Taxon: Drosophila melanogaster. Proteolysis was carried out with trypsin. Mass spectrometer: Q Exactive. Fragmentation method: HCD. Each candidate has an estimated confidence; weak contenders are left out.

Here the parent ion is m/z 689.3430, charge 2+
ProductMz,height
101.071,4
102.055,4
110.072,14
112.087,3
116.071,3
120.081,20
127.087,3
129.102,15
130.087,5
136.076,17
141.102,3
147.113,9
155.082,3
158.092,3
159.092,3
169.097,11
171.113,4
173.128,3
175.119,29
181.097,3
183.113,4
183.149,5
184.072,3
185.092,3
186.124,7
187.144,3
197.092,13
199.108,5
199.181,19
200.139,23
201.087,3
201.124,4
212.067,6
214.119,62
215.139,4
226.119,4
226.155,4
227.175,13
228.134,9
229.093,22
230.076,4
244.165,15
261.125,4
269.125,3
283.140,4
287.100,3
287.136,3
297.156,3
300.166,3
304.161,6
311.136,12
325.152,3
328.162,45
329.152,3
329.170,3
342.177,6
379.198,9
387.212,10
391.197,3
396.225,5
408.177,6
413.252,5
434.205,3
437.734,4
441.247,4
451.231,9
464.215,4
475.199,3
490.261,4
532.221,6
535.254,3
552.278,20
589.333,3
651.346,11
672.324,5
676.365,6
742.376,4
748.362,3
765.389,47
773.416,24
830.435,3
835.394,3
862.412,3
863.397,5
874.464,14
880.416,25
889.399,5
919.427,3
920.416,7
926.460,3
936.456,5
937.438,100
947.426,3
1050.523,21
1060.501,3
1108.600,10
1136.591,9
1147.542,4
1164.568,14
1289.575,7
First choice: VNNLGN(+0.98)NVTFER
Estimated probability: 99%
Other candidates: nothing close
Molecular formula: C58H92N18O21 | Calculated monoisotopic mass: 1376.6684 Da | Share of listed intensity explained: 62% | Order taken from the database: V1-N2
Peak assignments: 102.06: imm E, 112.09: imm R-NH3, 120.08: imm F, 158.09: y1-NH3, 171.11: int. LG, 173.13: int. VT-CO, 175.12: y1, 183.11: int. VT-H2O, 186.12: a2, 197.09: b2-NH3, 200.14: int. NL-CO, 201.12: int. VT, 214.12: b2, 228.13: int. NL, 229.09: int. NN, 230.08: int. N(+0.98)N, 287.10: int. GN(+0.98)N, 287.14: y2-NH3, 300.17: a3, 304.16: y2, 311.14: b3-NH3, 328.16: b3, 342.18: int. NNL, 413.25: a4, 434.21: y3-NH3, 441.25: b4, 451.23: y3, 535.25: y4-NH3, 552.28: y4, 651.35: y5, 748.36: y6-NH3, 765.39: y6, 862.41: y7-H2O, 863.40: y7-NH3, 880.42: y7, 919.43: y8-H2O, 920.42: y8-NH3, 937.44: y8, 1050.52: y9, 1147.54: y10-NH3, 1164.57: y10